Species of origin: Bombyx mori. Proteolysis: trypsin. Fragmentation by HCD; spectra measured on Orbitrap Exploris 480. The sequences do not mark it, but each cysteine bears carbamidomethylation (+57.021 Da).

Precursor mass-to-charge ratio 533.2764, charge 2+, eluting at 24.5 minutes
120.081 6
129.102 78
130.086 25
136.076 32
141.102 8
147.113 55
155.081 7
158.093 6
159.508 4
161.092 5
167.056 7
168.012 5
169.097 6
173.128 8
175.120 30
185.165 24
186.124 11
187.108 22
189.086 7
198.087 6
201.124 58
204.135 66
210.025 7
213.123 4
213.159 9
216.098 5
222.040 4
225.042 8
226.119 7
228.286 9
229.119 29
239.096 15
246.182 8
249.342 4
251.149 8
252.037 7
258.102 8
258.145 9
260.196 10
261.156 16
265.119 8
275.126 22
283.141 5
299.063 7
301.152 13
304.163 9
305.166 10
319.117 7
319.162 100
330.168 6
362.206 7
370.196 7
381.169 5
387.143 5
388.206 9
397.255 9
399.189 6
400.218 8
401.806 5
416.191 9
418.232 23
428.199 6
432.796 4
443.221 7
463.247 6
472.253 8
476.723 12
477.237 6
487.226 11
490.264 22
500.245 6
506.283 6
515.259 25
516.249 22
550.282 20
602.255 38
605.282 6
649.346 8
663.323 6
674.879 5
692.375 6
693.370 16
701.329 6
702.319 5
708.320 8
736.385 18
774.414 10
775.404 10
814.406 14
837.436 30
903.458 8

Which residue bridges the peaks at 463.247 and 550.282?
Taking the difference yields 87.035, in agreement with serine (S), residue mass 87.032.

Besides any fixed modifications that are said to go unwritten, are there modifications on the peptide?
No, there is none to report.

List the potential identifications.
VETSVSTTNK
Estimated confidence: very high

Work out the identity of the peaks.
129.102: y1-H2O; 201.124: a2; 147.113: y1; 837.436: y8; 229.119: b2; 130.086: y1-NH3; 550.282: y5; 736.385: y7; 261.156: y2; 649.346: y6; 362.206: y3; 463.247: y4; 399.189: b4-H2O; 330.168: b3